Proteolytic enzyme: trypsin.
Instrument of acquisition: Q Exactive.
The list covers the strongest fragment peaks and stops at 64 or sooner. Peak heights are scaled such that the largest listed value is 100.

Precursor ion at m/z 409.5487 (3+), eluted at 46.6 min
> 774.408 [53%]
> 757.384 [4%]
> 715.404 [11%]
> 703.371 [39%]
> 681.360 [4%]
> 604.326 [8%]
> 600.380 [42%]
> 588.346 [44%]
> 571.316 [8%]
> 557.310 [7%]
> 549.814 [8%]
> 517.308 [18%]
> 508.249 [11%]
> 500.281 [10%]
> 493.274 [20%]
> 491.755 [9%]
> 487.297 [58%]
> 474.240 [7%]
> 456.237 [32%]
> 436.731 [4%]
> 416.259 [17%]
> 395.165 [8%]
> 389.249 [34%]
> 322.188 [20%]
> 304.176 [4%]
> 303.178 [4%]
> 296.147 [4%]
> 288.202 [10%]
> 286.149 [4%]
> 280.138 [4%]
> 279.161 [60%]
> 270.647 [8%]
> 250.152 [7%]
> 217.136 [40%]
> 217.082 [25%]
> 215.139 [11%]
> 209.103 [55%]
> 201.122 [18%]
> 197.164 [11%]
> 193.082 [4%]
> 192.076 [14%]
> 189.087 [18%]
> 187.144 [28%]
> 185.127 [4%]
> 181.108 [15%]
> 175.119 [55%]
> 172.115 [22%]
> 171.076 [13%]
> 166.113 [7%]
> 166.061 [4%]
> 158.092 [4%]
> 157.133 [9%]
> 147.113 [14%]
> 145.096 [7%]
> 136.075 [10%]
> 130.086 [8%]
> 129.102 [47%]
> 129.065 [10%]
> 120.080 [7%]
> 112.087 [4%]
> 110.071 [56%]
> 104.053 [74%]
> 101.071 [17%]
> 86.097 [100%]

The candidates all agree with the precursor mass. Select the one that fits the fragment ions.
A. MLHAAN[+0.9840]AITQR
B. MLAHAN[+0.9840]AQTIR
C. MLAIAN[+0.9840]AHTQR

B: MLAHAN[+0.9840]AQTIR. Matched b and y ions by option: 7 for A, 9 for B and 5 for C.

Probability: 0.99
Fragment assignments: {"175.119": "y1", "288.202": "y2", "389.249": "y3", "517.308": "y4", "588.346": "y5", "703.371": "y6", "774.408": "y7", "456.237": "y8(2+)", "491.755": "y9(2+)", "158.092": "y1-NH3", "500.281": "y4-NH3", "250.152": "y4-H2O(2+)", "571.316": "y5-NH3", "757.384": "y7-NH3", "217.136": "a2", "157.133": "int. LA-CO", "181.108": "int. AH-CO", "185.127": "int. LA", "187.144": "int. TI-CO", "209.103": "int. AH", "215.139": "int. TI", "280.138": "int. AHA", "322.188": "int. LAH", "395.165": "int. AHAN[+0.9840]", "86.097": "L/I immonium", "101.071": "Q immonium", "104.053": "M immonium", "110.071": "H immonium", "112.087": "R-NH3 immonium"}